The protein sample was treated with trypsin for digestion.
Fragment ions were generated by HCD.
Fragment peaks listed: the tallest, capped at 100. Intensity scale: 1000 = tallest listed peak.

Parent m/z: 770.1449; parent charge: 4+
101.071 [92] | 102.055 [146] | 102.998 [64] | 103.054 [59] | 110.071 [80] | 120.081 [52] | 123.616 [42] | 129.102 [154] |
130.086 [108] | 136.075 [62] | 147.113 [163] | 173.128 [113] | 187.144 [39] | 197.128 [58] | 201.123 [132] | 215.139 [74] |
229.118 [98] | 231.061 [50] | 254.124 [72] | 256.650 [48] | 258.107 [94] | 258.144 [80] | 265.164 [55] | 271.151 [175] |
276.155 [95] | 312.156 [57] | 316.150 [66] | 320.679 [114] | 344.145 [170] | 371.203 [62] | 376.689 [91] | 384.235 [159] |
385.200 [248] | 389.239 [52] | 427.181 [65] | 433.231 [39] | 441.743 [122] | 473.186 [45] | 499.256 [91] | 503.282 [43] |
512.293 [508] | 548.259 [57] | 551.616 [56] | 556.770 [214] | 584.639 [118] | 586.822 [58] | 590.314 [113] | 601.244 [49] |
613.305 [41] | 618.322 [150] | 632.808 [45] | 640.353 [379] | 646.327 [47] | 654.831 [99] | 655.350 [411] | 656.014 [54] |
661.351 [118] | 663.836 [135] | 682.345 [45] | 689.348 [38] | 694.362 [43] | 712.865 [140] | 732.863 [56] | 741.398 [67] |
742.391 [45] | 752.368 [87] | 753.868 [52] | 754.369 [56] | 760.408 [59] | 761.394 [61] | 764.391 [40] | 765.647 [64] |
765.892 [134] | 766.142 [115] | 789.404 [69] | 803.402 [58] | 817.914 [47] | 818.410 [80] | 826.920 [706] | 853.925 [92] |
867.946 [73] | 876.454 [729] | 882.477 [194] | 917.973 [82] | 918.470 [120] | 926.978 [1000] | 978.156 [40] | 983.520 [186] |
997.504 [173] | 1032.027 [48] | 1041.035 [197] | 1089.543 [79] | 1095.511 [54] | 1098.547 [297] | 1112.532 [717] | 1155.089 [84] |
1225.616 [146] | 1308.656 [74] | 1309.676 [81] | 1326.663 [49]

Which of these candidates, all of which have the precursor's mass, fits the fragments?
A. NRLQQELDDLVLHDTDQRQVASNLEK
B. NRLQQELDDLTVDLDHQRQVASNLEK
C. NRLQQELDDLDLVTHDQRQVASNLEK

B, NRLQQELDDLTVDLDHQRQVASNLEK. Counting the matched b and y ions gives 32 for A, 38 for B and 32 for C.

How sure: 99%
Peak annotations:
101.071 Imm-Q
102.055 Imm-E
110.071 Imm-H
129.102 y1-H2O
130.086 y1-NH3
147.113 y1
173.128 internal-TV-CO
187.144 internal-LT-CO
197.128 internal-LT-H2O
201.123 internal-TV
215.139 internal-LT
229.118 internal-LD
231.061 internal-DD
254.124 b2-NH3
256.650 b4²⁺
258.107 internal-QE
258.144 y2-H2O
271.151 b2
276.155 y2
316.150 internal-TVD
320.679 b5²⁺
344.145 internal-LDD
376.689 b6-NH3²⁺
384.235 b3
385.200 b6²⁺
389.239 y3
433.231 b7-NH3²⁺
441.743 b7²⁺
473.186 internal-ELDD
499.256 b8²⁺
503.282 y4
512.293 b4
548.259 b9-NH3²⁺
551.616 y14³⁺
556.770 b9²⁺
584.639 y15³⁺
586.822 y10²⁺
590.314 y5
613.305 b10²⁺
618.322 y16³⁺
640.353 b5
654.831 b11-H2O²⁺
655.350 y11²⁺
656.014 y17³⁺
661.351 y6
663.836 b11²⁺
694.362 y18³⁺
712.865 y12²⁺
752.368 b6-NH3
765.647 precursor-H2O⁴⁺
765.892 precursor-NH3⁴⁺
766.142 precursor-NH3⁴⁺ M+1
817.914 y14-H2O²⁺
818.410 y14-H2O²⁺ M+1
826.920 y14²⁺
867.946 y15-NH3²⁺
876.454 y15²⁺
882.477 b7
917.973 y16-H2O²⁺
918.470 y16-NH3²⁺
926.978 y16²⁺
983.520 y17²⁺
997.504 b8
1032.027 y18-H2O²⁺
1041.035 y18²⁺
1089.543 y19-H2O²⁺
1095.511 b9-NH3
1098.547 y19²⁺
1112.532 b9
1155.089 y20²⁺
1225.616 b10
1308.656 b11-H2O
1326.663 b11